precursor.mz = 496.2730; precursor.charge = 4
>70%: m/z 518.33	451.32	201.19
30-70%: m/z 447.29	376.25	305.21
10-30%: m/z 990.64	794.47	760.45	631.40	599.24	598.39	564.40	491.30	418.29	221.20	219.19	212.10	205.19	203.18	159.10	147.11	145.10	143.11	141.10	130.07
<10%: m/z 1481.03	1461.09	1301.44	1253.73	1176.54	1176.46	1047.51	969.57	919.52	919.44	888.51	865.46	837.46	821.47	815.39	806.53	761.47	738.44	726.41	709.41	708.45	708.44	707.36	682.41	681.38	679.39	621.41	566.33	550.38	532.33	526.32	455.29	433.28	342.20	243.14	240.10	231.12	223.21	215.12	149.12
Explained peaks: [(451.32, "y1 +K(itraq8)"), (564.40, "y2 +I"), (806.53, "y4 +EL"), (491.30, "b1 +(itraq8)-W"), (707.36, "b3 +SE"), (1047.51, "b6 +PNE"), (1176.54, "b7 +E"), (305.21, "tag ion")]
ID: (itraq8)-WSEPNEEELIK(itraq8)
Reliability: confident, 99%
Formula: C75[13C]14H140N20[15N]2O28
Mass error: +0.6 ppm
Bonds covered: 6 of 10
Species: Homo sapiens
Observed mass: 1981.063 Da

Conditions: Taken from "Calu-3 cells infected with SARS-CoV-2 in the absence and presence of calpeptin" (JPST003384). This one is from Homo sapiens. The proteins were cleaved with trypsin. The mass spectrometer was TripleTOF 5600.